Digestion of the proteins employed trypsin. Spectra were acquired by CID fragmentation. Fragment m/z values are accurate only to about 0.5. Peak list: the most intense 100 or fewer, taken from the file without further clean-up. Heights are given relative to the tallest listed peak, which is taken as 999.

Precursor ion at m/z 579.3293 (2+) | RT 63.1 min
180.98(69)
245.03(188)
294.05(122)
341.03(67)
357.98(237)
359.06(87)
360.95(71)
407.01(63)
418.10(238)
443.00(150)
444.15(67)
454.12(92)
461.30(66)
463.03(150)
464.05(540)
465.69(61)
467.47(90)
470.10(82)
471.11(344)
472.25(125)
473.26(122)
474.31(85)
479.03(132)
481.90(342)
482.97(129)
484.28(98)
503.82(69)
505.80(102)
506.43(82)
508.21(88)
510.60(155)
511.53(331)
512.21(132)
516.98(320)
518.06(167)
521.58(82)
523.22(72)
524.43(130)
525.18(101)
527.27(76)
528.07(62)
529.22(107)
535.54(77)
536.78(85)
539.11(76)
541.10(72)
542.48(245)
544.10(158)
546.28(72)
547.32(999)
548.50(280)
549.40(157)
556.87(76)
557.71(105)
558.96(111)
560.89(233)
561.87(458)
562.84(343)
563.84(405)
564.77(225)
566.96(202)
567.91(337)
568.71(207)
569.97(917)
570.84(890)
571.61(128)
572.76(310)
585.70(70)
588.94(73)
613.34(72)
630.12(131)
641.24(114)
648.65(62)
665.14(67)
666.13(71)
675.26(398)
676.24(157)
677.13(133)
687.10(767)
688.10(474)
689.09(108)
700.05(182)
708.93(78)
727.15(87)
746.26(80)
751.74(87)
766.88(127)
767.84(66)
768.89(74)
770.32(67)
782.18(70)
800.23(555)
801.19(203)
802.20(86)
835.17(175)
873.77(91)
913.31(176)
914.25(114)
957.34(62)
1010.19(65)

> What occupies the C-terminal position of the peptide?
The residue is arginine (R).

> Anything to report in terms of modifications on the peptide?
Yes. To be listed: oxidation on M1.

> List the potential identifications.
{"M(ox)PIIGLGVWR": 0.98}

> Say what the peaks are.
b2 (245.03); b3 (357.98); y2 (360.95); a4 or y3-NH3 (443.00); b4 (471.11); b4 iso1 (472.25); y9++ (505.80); y4 (516.98); p-H2O++ (569.97); y5 (630.12); b6 (641.24); y6 (687.10); y7 (800.23); y7 iso1 (801.19); y8 (913.31); y8 iso1 (914.25)